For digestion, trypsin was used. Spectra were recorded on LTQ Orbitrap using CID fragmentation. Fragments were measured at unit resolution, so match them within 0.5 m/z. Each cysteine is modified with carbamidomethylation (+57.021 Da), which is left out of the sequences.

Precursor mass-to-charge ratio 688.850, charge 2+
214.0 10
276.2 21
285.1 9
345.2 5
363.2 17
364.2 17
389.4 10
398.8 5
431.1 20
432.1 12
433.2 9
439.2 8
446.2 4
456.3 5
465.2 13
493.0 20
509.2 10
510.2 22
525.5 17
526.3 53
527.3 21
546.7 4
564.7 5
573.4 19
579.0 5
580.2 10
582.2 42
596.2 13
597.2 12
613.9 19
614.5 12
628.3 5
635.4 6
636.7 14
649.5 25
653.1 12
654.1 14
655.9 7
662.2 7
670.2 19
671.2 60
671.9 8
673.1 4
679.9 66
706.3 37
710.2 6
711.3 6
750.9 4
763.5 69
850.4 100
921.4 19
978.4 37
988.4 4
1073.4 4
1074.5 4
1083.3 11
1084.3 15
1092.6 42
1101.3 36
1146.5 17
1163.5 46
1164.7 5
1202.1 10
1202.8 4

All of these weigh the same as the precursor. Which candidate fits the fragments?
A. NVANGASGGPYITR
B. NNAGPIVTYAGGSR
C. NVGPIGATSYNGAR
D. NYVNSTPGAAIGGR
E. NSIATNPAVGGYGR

Candidate A. Count the b and y ions that match: 22 for A, 2 for B, 7 for C, 1 for D and 3 for E.

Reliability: confident
Annotation:
276.2  y2
389.4  y3
649.5  y5
706.3  y6
763.5  y7
850.4  y8
921.4  y9
978.4  y10
1092.6  y11
546.7  y11^2
1163.5  y12
582.2  y12^2
214.0  b2
285.1  b3
456.3  b5
614.5  b7
671.2  b8
988.4  b11
1101.3  b12
1202.8  b13
1074.5  y11-H2O
1146.5  y12-NH3
573.4  y12-H2O^2
439.2  b5-NH3
509.2  b6-H2O
510.2  b6-NH3
596.2  b7-H2O
653.1  b8-H2O
654.1  b8-NH3
710.2  b9-H2O
711.3  b9-NH3
1073.4  a12
679.9  parent-H2O^2